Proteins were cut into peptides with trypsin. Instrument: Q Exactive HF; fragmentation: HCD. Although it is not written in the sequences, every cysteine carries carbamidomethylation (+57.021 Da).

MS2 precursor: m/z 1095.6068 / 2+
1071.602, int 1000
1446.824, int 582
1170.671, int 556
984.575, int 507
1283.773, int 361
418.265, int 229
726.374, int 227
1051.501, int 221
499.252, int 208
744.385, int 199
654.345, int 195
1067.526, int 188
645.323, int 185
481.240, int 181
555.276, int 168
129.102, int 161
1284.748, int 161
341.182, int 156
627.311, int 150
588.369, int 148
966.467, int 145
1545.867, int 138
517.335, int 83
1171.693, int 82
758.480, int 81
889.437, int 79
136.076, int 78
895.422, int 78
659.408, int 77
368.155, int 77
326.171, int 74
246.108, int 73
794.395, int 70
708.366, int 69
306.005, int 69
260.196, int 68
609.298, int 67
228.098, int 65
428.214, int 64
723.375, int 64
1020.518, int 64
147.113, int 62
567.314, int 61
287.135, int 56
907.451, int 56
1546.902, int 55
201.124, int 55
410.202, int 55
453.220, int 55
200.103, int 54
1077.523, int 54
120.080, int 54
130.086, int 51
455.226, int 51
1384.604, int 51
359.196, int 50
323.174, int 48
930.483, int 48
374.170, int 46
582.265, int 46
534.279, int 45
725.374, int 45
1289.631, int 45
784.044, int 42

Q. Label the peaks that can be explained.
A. 147.113 y1 | 260.196 y2 | 418.265 y4 | 517.335 y5 | 588.369 y6 | 659.408 y7 | 758.480 y8 | 984.575 y10 | 1071.602 y11 | 1170.671 y12 | 1283.773 y13 | 1446.824 y14 | 1545.867 y15 | 246.108 b3 | 359.196 b4 | 645.323 b7 | 744.385 b8 | 907.451 b9 | 1020.518 b10 | 129.102 y1-H2O | 130.086 y1-NH3 | 228.098 b3-H2O | 341.182 b4-H2O | 428.214 b5-H2O | 499.252 b6-H2O | 627.311 b7-H2O | 726.374 b8-H2O | 889.437 b9-H2O | 200.103 internal AQ | 201.124 internal LS | 287.135 internal SAQ | 326.171 internal PEV | 567.314 internal PEVAAV | 136.076 Y immonium

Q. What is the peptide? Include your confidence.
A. SGTLSAQVYLVSPEVAAVSAIK, probability 99%

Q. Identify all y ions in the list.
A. y1, y2, y4, y5, y6, y7, y8, y10, y11, y12, y13, y14 and y15.

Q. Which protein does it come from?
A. Aconitate hydratase (Citrate hydro-lyase) (acnB, Q18A28), residues 385 to 406.

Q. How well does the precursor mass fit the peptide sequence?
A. The m/z should be 1095.6045 in theory, so the error is +2.1 ppm.

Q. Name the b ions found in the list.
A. b3, b4, b7, b8, b9 and b10.